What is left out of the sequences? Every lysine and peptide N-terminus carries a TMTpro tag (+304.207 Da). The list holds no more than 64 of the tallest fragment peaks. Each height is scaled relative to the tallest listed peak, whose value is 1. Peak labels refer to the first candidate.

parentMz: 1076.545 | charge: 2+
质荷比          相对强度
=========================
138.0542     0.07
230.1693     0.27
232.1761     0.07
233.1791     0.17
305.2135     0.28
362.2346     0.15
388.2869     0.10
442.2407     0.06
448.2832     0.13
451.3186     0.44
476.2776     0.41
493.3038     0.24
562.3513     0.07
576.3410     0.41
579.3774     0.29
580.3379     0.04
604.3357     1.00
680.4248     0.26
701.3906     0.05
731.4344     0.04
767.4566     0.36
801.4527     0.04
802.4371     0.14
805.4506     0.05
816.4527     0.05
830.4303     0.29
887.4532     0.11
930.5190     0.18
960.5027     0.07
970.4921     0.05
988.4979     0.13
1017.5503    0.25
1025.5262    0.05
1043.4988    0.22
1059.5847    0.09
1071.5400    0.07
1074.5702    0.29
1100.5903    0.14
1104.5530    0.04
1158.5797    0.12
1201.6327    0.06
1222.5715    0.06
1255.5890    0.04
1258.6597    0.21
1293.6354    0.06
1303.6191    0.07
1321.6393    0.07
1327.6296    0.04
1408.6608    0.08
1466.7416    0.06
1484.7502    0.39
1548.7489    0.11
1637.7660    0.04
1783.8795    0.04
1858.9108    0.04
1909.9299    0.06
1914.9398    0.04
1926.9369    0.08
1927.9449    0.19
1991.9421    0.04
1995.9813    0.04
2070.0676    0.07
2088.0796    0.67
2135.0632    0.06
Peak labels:
mz,ion
451.3186,y1 +K
579.3774,y2 +Q
680.4248,y3 +T
767.4566,y4 +S
930.5190,y5 +Y
1017.5503,y6 +S
1548.7489,y11
362.2346,b1 +G
476.2776,b2 +N
604.3357,b3 +Q
701.3906,b4 +P
830.4303,b5 +E
887.4532,b6 +G
988.4979,b7 +T
1222.5715,b9 +M(ox)S
562.3513,y2-NH3
1100.5903,y7-CH4SO
1201.6327,y8-CH4SO
1258.6597,y9-CH4SO
1484.7502,y11-CH4SO
970.4921,b7-H2O
1071.5400,b8-CH4SO
1321.6393,b10-CH4SO
1408.6608,b11-CH4SO
1637.7660,b13-CH4SO
448.2832,a2
576.3410,a3
802.4371,a5
960.5027,a7
305.2135,whole tag
Peptide call: GNQPEGTM(ox)SYSTQK (0.99)
PTMs: oxidation on M8 | Elemental formula: C78[13C]14H148N20[15N]4O32S | Calculated monoisotopic mass: 2151.0763 Da | Source protein: E3 ubiquitin-protein ligase DTX3L (Dtx3l, Q3UIR3) | Protein positions: 616-629 | Species: Mus musculus | Neutral mass: 2151.075 Da | Stretches of unproven order: none

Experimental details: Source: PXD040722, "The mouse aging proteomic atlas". Organism of origin: Mus musculus. Conditions of this sample: strain: C57BL/6J; genotype: wild type; mixed in run: ages 6, 15, 24 and 30 months. Digested with trypsin. Acquired on Orbitrap Fusion Lumos.